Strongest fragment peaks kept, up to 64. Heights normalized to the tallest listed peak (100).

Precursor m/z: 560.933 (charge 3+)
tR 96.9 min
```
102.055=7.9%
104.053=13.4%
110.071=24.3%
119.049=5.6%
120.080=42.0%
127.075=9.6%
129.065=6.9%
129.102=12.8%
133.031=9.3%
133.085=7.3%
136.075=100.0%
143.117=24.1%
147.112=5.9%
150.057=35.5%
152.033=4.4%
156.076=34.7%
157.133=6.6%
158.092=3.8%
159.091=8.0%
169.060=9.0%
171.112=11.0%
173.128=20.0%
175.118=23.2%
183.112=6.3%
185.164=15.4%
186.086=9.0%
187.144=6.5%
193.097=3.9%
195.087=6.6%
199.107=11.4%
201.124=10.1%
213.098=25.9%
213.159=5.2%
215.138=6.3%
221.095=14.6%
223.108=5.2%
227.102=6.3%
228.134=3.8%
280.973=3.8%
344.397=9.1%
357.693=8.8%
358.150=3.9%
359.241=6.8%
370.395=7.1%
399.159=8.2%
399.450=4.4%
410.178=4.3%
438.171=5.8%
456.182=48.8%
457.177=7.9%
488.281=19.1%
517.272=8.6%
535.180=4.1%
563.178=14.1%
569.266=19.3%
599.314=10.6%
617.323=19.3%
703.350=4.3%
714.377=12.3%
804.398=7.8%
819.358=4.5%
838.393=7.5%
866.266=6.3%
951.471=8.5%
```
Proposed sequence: LTNGFEVTSYIGGEGH (confidence 0.90)
Intensity explained: 42%; Bond coverage: 7 of 15; Protein: Small ribosomal subunit protein uS12 (rpsL, P0A7S5); Residues: 57-72; Cleavage: one end was not made by the enzyme
Ions assigned:
```
102.055=7.9% [immonium E]
104.053=13.4% [?]
110.071=24.3% [immonium H]
119.049=5.6% [?]
120.080=42.0% [immonium F]
127.075=9.6% [?]
129.065=6.9% [?]
129.102=12.8% [?]
133.031=9.3% [?]
133.085=7.3% [?]
136.075=100.0% [immonium Y]
143.117=24.1% [?]
147.112=5.9% [?]
150.057=35.5% [?]
152.033=4.4% [?]
156.076=34.7% [y1]
157.133=6.6% [?]
158.092=3.8% [?]
159.091=8.0% [?]
169.060=9.0% [?]
171.112=11.0% [?]
173.128=20.0% [?]
175.118=23.2% [?]
183.112=6.3% [?]
185.164=15.4% [?]
186.086=9.0% [?]
187.144=6.5% [a2]
193.097=3.9% [?]
195.087=6.6% [y2-H2O]
199.107=11.4% [?]
201.124=10.1% [?]
213.098=25.9% [y2]
213.159=5.2% [?]
215.138=6.3% [b2]
221.095=14.6% [?]
223.108=5.2% [?]
227.102=6.3% [?]
228.134=3.8% [int IGG]
280.973=3.8% [?]
344.397=9.1% [?]
357.693=8.8% [?]
358.150=3.9% [?]
359.241=6.8% [?]
370.395=7.1% [?]
399.159=8.2% [y4]
399.450=4.4% [?]
410.178=4.3% [y8^2]
438.171=5.8% [y5-H2O]
456.182=48.8% [y5]
457.177=7.9% [?]
488.281=19.1% [?]
517.272=8.6% [?]
535.180=4.1% [?]
563.178=14.1% [?]
569.266=19.3% [y6]
599.314=10.6% [?]
617.323=19.3% [?]
703.350=4.3% [?]
714.377=12.3% [?]
804.398=7.8% [?]
819.358=4.5% [y8]
838.393=7.5% [?]
866.266=6.3% [?]
951.471=8.5% [?]
```

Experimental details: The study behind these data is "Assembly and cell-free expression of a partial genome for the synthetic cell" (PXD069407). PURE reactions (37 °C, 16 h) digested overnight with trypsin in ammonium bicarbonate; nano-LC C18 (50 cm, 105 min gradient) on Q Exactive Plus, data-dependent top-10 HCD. Cleaved with trypsin.